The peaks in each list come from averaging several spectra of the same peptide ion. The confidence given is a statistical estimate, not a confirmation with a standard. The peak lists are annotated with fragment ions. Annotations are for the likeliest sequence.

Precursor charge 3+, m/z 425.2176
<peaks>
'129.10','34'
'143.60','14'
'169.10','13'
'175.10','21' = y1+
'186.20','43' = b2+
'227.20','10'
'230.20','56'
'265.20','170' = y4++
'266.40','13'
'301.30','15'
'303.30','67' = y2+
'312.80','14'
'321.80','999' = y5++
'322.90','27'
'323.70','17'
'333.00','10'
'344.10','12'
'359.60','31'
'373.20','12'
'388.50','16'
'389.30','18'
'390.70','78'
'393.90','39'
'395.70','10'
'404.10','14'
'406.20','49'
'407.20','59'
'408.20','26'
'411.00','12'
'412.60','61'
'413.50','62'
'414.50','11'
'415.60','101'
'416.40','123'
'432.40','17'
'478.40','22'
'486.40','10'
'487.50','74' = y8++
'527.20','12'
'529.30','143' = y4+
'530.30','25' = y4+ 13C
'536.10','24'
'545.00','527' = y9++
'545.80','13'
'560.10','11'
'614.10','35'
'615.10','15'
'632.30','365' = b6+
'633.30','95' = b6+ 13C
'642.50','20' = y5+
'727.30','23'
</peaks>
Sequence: GKDESDLPEKR (prob. 0.99)
Mods: none | Formula: C52H88N16O21 | Cleavages seen: 6 of 10 | Protein's organism: Schizosaccharomyces pombe | Residues the ladder does not order: G1-K2, E4-D6, P8-E9

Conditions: Biological source: Schizosaccharomyces pombe. Ion dissociation was performed by CID. MS2 resolution: low (0.5 m/z tolerance).